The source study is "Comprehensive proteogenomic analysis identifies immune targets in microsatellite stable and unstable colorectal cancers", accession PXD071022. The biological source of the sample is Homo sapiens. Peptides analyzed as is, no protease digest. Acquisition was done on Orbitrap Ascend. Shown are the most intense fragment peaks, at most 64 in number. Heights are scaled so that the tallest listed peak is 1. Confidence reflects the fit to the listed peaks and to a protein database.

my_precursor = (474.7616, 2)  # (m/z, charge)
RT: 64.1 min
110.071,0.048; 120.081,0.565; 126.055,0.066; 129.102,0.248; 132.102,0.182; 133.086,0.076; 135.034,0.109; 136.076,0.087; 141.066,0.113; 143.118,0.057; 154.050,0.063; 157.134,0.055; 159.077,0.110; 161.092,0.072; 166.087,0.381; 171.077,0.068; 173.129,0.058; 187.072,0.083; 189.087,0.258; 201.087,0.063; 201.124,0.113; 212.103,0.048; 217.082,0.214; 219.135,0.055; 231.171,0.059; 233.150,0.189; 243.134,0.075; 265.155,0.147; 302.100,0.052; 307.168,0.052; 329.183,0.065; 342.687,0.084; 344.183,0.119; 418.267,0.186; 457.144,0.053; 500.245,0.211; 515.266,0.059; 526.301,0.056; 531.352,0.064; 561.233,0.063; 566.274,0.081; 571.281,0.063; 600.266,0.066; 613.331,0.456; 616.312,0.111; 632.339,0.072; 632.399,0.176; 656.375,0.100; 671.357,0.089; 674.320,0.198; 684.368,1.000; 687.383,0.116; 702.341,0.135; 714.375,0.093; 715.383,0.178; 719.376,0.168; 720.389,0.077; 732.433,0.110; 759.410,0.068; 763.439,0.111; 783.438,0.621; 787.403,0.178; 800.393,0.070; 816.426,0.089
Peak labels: 166.09 -> y1 +F; 265.16 -> y2 +V; 500.25 -> b5; 613.33 -> b6 +I; 307.17 -> b6^2+; 684.37 -> b7 +A; 342.69 -> b7^2+; 783.44 -> b8 +V; 656.38 -> a7; 120.08 -> immonium F
Suggested sequence: KEGGQIAVF 0.95
Modified residues: none; Mass error: +1.1 ppm; Share of listed intensity explained: 40%; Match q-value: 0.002; Species: Homo sapiens; Measured neutral mass: 947.509 Da